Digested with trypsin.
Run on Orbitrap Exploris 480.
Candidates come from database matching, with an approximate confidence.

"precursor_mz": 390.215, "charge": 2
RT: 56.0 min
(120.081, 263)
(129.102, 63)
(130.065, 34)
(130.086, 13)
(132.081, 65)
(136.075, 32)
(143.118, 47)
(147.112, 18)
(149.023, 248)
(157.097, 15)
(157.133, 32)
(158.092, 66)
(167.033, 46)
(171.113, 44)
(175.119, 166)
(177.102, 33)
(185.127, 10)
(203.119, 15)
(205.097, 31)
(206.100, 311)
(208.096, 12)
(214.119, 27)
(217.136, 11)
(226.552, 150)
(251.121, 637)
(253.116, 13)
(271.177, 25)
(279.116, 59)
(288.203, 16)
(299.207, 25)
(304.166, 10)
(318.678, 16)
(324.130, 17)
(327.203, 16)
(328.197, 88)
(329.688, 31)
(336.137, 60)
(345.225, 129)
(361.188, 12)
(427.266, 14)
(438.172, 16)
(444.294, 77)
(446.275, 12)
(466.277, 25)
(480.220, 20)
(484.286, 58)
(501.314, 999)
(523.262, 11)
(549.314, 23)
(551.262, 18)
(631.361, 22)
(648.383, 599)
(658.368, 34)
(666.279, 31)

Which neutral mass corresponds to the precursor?
That works out to 778.415 Da: (m/z − 1.00728) × 2.

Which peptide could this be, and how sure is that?
MFGVGIR - firm

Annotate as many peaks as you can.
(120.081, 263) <immonium F>
(129.102, 63) <int. GV-CO>
(130.065, 34) <?>
(130.086, 13) <?>
(132.081, 65) <?>
(136.075, 32) <?>
(143.118, 47) <int. GI-CO>
(147.112, 18) <?>
(149.023, 248) <?>
(157.097, 15) <int. GV>
(157.133, 32) <?>
(158.092, 66) <y1-NH3>
(167.033, 46) <?>
(171.113, 44) <int. GI>
(175.119, 166) <y1>
(177.102, 33) <int. FG-CO>
(185.127, 10) <?>
(203.119, 15) <?>
(205.097, 31) <int. FG>
(206.100, 311) <?>
(208.096, 12) <?>
(214.119, 27) <int. GVG>
(217.136, 11) <?>
(226.552, 150) <?>
(251.121, 637) <a2>
(253.116, 13) <?>
(271.177, 25) <y2-NH3>
(279.116, 59) <b2>
(288.203, 16) <y2>
(299.207, 25) <?>
(304.166, 10) <int. FGV>
(318.678, 16) <?>
(324.130, 17) <?>
(327.203, 16) <int. GVGI>
(328.197, 88) <y3-NH3>
(329.688, 31) <?>
(336.137, 60) <b3>
(345.225, 129) <y3>
(361.188, 12) <int. FGVG>
(427.266, 14) <y4-NH3>
(438.172, 16) <?>
(444.294, 77) <y4>
(446.275, 12) <?>
(466.277, 25) <?>
(480.220, 20) <?>
(484.286, 58) <y5-NH3>
(501.314, 999) <y5>
(523.262, 11) <?>
(549.314, 23) <?>
(551.262, 18) <?>
(631.361, 22) <y6-NH3>
(648.383, 599) <y6>
(658.368, 34) <?>
(666.279, 31) <?>

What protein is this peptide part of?
TldD/PmbA family protein (CBS1_07075, A0ABX5QSL0), residues 52 to 58.

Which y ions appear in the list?
y1, y2, y3, y4, y5 and y6.

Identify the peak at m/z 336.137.
The peak at m/z 336.137 comes from b3, that is, the first 3 residues (MFG), charge 1+.

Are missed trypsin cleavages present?
None were missed.